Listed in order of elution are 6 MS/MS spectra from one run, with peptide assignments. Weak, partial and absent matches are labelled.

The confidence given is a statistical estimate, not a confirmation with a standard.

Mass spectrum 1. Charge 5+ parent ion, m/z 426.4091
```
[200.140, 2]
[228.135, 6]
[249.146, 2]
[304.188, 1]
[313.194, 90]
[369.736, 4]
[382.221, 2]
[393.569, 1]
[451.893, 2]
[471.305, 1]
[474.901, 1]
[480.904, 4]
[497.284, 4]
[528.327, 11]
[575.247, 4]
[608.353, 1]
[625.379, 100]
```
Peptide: FPTDNISSSNRSHSHTGVGK (weak, 60%); or anything else (weak, 40%)
Precursor neutral mass: 2127.009 Da
Fragment ions:
```
[200.140, 2] unassigned
[228.135, 6] unassigned
[249.146, 2] unassigned
[304.188, 1] unassigned
[313.194, 90] unassigned
[369.736, 4] unassigned
[382.221, 2] unassigned
[393.569, 1] unassigned
[451.893, 2] y13^3+
[471.305, 1] unassigned
[474.901, 1] unassigned
[480.904, 4] y14^3+
[497.284, 4] unassigned
[528.327, 11] unassigned
[575.247, 4] b5
[608.353, 1] unassigned
[625.379, 100] unassigned
```

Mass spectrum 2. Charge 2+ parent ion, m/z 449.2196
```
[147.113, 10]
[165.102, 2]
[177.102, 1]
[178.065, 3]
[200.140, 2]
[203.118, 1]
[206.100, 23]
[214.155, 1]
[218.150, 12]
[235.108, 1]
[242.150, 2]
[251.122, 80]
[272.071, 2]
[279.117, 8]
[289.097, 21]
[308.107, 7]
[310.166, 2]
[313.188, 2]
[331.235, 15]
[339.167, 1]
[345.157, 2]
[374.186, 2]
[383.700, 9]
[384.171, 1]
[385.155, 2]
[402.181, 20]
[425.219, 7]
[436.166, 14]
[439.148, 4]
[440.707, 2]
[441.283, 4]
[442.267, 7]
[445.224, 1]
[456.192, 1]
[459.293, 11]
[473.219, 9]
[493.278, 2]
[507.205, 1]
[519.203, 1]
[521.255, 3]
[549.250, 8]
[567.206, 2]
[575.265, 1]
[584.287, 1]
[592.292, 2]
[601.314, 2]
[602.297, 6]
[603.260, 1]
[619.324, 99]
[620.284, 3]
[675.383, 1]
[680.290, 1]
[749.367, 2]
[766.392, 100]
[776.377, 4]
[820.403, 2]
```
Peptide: MFC[Carbamidomethyl]QLAK (very strong, 99%)
Backbone bonds with an ion: 6 of 6
Protein match: Cellular tumor antigen p53 (TP53, P04637)
Residues: 133-139
Precursor neutral mass: 896.425 Da
Fragment ions:
```
[147.113, 10] y1
[165.102, 2] unassigned
[177.102, 1] unassigned
[178.065, 3] unassigned
[200.140, 2] y2-H2O
[203.118, 1] unassigned
[206.100, 23] unassigned
[214.155, 1] int(QL-CO)
[218.150, 12] y2
[235.108, 1] unassigned
[242.150, 2] int(QL)
[251.122, 80] a2
[272.071, 2] unassigned
[279.117, 8] b2
[289.097, 21] int(C[Carbamidomethyl]Q)
[308.107, 7] int(FC[Carbamidomethyl])
[310.166, 2] y5^2+
[313.188, 2] int(QLA)
[331.235, 15] y3
[339.167, 1] unassigned
[345.157, 2] unassigned
[374.186, 2] unassigned
[383.700, 9] y6^2+
[384.171, 1] unassigned
[385.155, 2] unassigned
[402.181, 20] int(C[Carbamidomethyl]QL)
[425.219, 7] unassigned
[436.166, 14] int(FC[Carbamidomethyl]Q)
[439.148, 4] b3
[440.707, 2] parent-NH3^2+
[441.283, 4] y4-H2O
[442.267, 7] y4-NH3
[445.224, 1] unassigned
[456.192, 1] unassigned
[459.293, 11] y4
[473.219, 9] int(C[Carbamidomethyl]QLA)
[493.278, 2] unassigned
[507.205, 1] unassigned
[519.203, 1] unassigned
[521.255, 3] unassigned
[549.250, 8] int(FC[Carbamidomethyl]QL)
[567.206, 2] b4
[575.265, 1] unassigned
[584.287, 1] unassigned
[592.292, 2] unassigned
[601.314, 2] unassigned
[602.297, 6] y5-NH3
[603.260, 1] unassigned
[619.324, 99] y5
[620.284, 3] unassigned
[675.383, 1] unassigned
[680.290, 1] b5
[749.367, 2] y6-NH3
[766.392, 100] y6
[776.377, 4] unassigned
[820.403, 2] unassigned
```

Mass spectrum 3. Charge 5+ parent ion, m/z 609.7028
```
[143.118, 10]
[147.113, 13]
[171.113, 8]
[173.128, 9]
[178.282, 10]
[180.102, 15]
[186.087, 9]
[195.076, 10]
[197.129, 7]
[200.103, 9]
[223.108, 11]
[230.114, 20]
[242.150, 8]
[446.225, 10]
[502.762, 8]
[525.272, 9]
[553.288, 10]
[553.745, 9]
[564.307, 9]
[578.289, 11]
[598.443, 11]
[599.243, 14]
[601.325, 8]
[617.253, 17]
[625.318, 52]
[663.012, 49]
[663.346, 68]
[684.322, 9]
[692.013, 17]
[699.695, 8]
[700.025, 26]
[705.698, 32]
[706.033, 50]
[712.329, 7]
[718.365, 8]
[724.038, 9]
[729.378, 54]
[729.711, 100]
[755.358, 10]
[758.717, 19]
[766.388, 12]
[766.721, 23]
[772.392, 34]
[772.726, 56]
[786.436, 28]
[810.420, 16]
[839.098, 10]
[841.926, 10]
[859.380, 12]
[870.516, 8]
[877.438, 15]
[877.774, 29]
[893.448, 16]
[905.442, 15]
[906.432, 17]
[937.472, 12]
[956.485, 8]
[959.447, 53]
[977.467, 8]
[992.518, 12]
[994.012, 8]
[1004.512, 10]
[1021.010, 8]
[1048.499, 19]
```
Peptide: TQGQDSLEAQLSSLESSRRVHTSTPSDK (very strong, 99%)
Backbone bonds with an ion: 13 of 27
Protein match: Histone-lysine N-methyltransferase 2A (KMT2A, Q03164)
Residues: 2791-2818
Precursor neutral mass: 3043.478 Da
Fragment ions:
```
[143.118, 10] unassigned
[147.113, 13] y1
[171.113, 8] unassigned
[173.128, 9] unassigned
[178.282, 10] unassigned
[180.102, 15] unassigned
[186.087, 9] unassigned
[195.076, 10] unassigned
[197.129, 7] unassigned
[200.103, 9] unassigned
[223.108, 11] unassigned
[230.114, 20] b2
[242.150, 8] unassigned
[446.225, 10] y4
[502.762, 8] unassigned
[525.272, 9] unassigned
[553.288, 10] unassigned
[553.745, 9] unassigned
[564.307, 9] unassigned
[578.289, 11] unassigned
[598.443, 11] unassigned
[599.243, 14] b6-H2O
[601.325, 8] unassigned
[617.253, 17] b6
[625.318, 52] y17^3+
[663.012, 49] y18^3+
[663.346, 68] y18^3+ isotope
[684.322, 9] unassigned
[692.013, 17] b19^3+
[699.695, 8] unassigned
[700.025, 26] unassigned
[705.698, 32] y19^3+
[706.033, 50] y19^3+ isotope
[712.329, 7] b7-H2O
[718.365, 8] unassigned
[724.038, 9] unassigned
[729.378, 54] y13^2+
[729.711, 100] unassigned
[755.358, 10] unassigned
[758.717, 19] unassigned
[766.388, 12] unassigned
[766.721, 23] unassigned
[772.392, 34] y21^3+
[772.726, 56] y21^3+ isotope
[786.436, 28] unassigned
[810.420, 16] unassigned
[839.098, 10] y23^3+
[841.926, 10] y15-NH3^2+
[859.380, 12] b8
[870.516, 8] unassigned
[877.438, 15] y24^3+
[877.774, 29] y24^3+ isotope
[893.448, 16] unassigned
[905.442, 15] unassigned
[906.432, 17] unassigned
[937.472, 12] y17^2+
[956.485, 8] unassigned
[959.447, 53] unassigned
[977.467, 8] unassigned
[992.518, 12] unassigned
[994.012, 8] y18^2+
[1004.512, 10] unassigned
[1021.010, 8] unassigned
[1048.499, 19] unassigned
```

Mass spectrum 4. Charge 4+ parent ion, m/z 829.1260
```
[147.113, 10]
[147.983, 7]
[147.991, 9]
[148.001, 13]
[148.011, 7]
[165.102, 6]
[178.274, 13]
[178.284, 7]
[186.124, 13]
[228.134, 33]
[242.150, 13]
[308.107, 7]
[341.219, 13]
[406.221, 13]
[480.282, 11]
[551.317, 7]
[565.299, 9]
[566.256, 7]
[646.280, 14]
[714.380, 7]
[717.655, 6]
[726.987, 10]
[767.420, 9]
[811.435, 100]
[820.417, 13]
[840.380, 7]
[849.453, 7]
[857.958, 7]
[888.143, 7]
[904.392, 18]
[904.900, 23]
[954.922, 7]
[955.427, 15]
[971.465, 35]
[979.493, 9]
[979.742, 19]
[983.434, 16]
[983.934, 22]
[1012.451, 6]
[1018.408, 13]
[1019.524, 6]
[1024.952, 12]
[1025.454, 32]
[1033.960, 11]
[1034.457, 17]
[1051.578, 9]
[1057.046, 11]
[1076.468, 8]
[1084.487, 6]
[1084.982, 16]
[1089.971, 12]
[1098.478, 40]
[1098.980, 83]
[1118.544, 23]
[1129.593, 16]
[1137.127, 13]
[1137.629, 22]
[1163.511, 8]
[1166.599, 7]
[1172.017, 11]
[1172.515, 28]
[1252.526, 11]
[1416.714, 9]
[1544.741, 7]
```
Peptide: RAESSDEENLPRMYETGTEFC[Carbamidomethyl]PYASFVK (very strong, 99%)
Backbone bonds with an ion: 13 of 27
Protein match: Potassium channel tetramerisation domain containing 1 (Kctd1, E9Q6T9)
Residues: 361-388
Precursor neutral mass: 3312.475 Da
Fragment ions:
```
[147.113, 10] y1
[147.983, 7] unassigned
[147.991, 9] unassigned
[148.001, 13] unassigned
[148.011, 7] unassigned
[165.102, 6] unassigned
[178.274, 13] unassigned
[178.284, 7] unassigned
[186.124, 13] unassigned
[228.134, 33] int(NL)
[242.150, 13] unassigned
[308.107, 7] int(FC[Carbamidomethyl])
[341.219, 13] unassigned
[406.221, 13] y7^2+
[480.282, 11] y4
[551.317, 7] y5
[565.299, 9] unassigned
[566.256, 7] unassigned
[646.280, 14] b6
[714.380, 7] y6
[717.655, 6] unassigned
[726.987, 10] unassigned
[767.420, 9] unassigned
[811.435, 100] y7
[820.417, 13] unassigned
[840.380, 7] unassigned
[849.453, 7] unassigned
[857.958, 7] unassigned
[888.143, 7] unassigned
[904.392, 18] b15^2+
[904.900, 23] b15^2+ isotope
[954.922, 7] b16^2+
[955.427, 15] b16^2+ isotope
[971.465, 35] y8
[979.493, 9] unassigned
[979.742, 19] unassigned
[983.434, 16] b17^2+
[983.934, 22] b17^2+ isotope
[1012.451, 6] unassigned
[1018.408, 13] b9
[1019.524, 6] unassigned
[1024.952, 12] b18-H2O^2+
[1025.454, 32] b18-NH3^2+
[1033.960, 11] b18^2+
[1034.457, 17] b18^2+ isotope
[1051.578, 9] unassigned
[1057.046, 11] unassigned
[1076.468, 8] unassigned
[1084.487, 6] unassigned
[1084.982, 16] unassigned
[1089.971, 12] b19-NH3^2+
[1098.478, 40] b19^2+
[1098.980, 83] b19^2+ isotope
[1118.544, 23] y9
[1129.593, 16] unassigned
[1137.127, 13] unassigned
[1137.629, 22] unassigned
[1163.511, 8] b20-NH3^2+
[1166.599, 7] unassigned
[1172.017, 11] b20^2+
[1172.515, 28] b20^2+ isotope
[1252.526, 11] unassigned
[1416.714, 9] unassigned
[1544.741, 7] unassigned
```

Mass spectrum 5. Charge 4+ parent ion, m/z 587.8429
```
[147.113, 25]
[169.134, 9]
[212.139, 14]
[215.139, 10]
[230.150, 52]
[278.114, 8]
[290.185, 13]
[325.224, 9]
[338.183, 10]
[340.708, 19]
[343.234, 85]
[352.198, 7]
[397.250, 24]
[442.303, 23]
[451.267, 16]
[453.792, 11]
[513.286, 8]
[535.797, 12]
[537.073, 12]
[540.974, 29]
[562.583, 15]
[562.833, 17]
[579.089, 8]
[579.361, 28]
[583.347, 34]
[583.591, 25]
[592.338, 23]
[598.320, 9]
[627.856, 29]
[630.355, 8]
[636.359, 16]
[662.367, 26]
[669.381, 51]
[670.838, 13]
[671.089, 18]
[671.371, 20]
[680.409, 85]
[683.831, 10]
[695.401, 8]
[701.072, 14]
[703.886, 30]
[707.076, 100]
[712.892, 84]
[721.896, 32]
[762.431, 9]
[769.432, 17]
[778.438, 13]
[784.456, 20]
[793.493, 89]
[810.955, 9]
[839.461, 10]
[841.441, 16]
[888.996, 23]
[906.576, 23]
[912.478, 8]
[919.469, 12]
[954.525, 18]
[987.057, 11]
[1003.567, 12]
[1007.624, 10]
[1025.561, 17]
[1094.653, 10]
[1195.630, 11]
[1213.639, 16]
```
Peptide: TKIEEARELLASTILTHVPVK (very strong, 99%)
Backbone bonds with an ion: 14 of 20
Precursor neutral mass: 2347.342 Da
Fragment ions:
```
[147.113, 25] y1
[169.134, 9] unassigned
[212.139, 14] b2-H2O
[215.139, 10] int(TI)
[230.150, 52] b2
[278.114, 8] unassigned
[290.185, 13] y5^2+
[325.224, 9] b3-H2O
[338.183, 10] int(THV)
[340.708, 19] y6^2+
[343.234, 85] b3
[352.198, 7] int(LTH)
[397.250, 24] y7^2+
[442.303, 23] y4
[451.267, 16] int(LTHV)
[453.792, 11] y8^2+
[513.286, 8] unassigned
[535.797, 12] b9^2+
[537.073, 12] unassigned
[540.974, 29] unassigned
[562.583, 15] y20^4+
[562.833, 17] y20^4+ isotope
[579.089, 8] unassigned
[579.361, 28] y5
[583.347, 34] y11^2+
[583.591, 25] parent-NH3^4+
[592.338, 23] b10^2+
[598.320, 9] unassigned
[627.856, 29] b11^2+
[630.355, 8] unassigned
[636.359, 16] b17^3+
[662.367, 26] b12-H2O^2+
[669.381, 51] b18^3+
[670.838, 13] unassigned
[671.089, 18] unassigned
[671.371, 20] b12^2+
[680.409, 85] y6
[683.831, 10] unassigned
[695.401, 8] unassigned
[701.072, 14] unassigned
[703.886, 30] unassigned
[707.076, 100] y19^3+
[712.892, 84] b13-H2O^2+
[721.896, 32] b13^2+
[762.431, 9] unassigned
[769.432, 17] b14-H2O^2+
[778.438, 13] b14^2+
[784.456, 20] unassigned
[793.493, 89] y7
[810.955, 9] unassigned
[839.461, 10] unassigned
[841.441, 16] unassigned
[888.996, 23] unassigned
[906.576, 23] y8
[912.478, 8] unassigned
[919.469, 12] unassigned
[954.525, 18] unassigned
[987.057, 11] unassigned
[1003.567, 12] b18^2+
[1007.624, 10] y9
[1025.561, 17] unassigned
[1094.653, 10] y10
[1195.630, 11] unassigned
[1213.639, 16] unassigned
```

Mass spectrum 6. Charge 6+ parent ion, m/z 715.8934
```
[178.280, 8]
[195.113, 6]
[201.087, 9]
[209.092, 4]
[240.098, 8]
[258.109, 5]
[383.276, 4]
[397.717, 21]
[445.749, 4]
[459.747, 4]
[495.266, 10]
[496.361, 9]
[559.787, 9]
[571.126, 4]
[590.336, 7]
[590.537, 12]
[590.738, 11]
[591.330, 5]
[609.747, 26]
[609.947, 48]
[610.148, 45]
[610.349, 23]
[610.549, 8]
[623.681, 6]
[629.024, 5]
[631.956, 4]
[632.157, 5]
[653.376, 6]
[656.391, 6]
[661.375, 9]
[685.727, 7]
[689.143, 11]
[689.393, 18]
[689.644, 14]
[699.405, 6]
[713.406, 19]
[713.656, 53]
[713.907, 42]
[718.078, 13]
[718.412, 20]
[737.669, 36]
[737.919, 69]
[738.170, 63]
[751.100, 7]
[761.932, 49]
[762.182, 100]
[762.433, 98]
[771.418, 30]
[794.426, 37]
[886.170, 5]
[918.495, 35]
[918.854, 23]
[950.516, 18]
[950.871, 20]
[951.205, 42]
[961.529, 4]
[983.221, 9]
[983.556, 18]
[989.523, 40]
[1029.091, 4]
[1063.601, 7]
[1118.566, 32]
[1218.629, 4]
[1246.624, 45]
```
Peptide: RLLLC[Carbamidomethyl]DFAEQPPPPPLWIRPPGVAHAGQLLGVPEQHRK (strong, 90%)
Backbone bonds with an ion: 14 of 37
Protein match: Uncharacterized protein C9orf40 (C9orf40, Q8IXQ3)
Residues: 18-55
Precursor neutral mass: 4289.317 Da
Fragment ions:
```
[178.280, 8] unassigned
[195.113, 6] unassigned
[201.087, 9] unassigned
[209.092, 4] unassigned
[240.098, 8] unassigned
[258.109, 5] unassigned
[383.276, 4] b3
[397.717, 21] y6^2+
[445.749, 4] unassigned
[459.747, 4] b7^2+
[495.266, 10] b8^2+
[496.361, 9] b4
[559.787, 9] b9^2+
[571.126, 4] unassigned
[590.336, 7] unassigned
[590.537, 12] unassigned
[590.738, 11] unassigned
[591.330, 5] int(PPPLW)
[609.747, 26] unassigned
[609.947, 48] unassigned
[610.148, 45] unassigned
[610.349, 23] unassigned
[610.549, 8] unassigned
[623.681, 6] unassigned
[629.024, 5] unassigned
[631.956, 4] unassigned
[632.157, 5] unassigned
[653.376, 6] unassigned
[656.391, 6] b5
[661.375, 9] unassigned
[685.727, 7] unassigned
[689.143, 11] unassigned
[689.393, 18] unassigned
[689.644, 14] unassigned
[699.405, 6] unassigned
[713.406, 19] unassigned
[713.656, 53] unassigned
[713.907, 42] unassigned
[718.078, 13] unassigned
[718.412, 20] unassigned
[737.669, 36] unassigned
[737.919, 69] unassigned
[738.170, 63] unassigned
[751.100, 7] unassigned
[761.932, 49] unassigned
[762.182, 100] unassigned
[762.433, 98] unassigned
[771.418, 30] b6
[794.426, 37] y6
[886.170, 5] y24^3+
[918.495, 35] b7
[918.854, 23] unassigned
[950.516, 18] y8
[950.871, 20] y26^3+
[951.205, 42] y26^3+ isotope
[961.529, 4] a8
[983.221, 9] y27^3+
[983.556, 18] y27^3+ isotope
[989.523, 40] b8
[1029.091, 4] unassigned
[1063.601, 7] y9
[1118.566, 32] b9
[1218.629, 4] a10
[1246.624, 45] b10
```

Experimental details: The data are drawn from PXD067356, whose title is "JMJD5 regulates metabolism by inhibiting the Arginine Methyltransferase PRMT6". The study's record names Homo sapiens and Mus musculus. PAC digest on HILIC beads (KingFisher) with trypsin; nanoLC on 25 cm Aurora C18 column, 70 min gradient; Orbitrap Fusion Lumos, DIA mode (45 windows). Sample details: genotype: JMJD5 wild type. Proteolysis was carried out with trypsin. Fragment spectra were generated by HCD and measured on Orbitrap Fusion Lumos.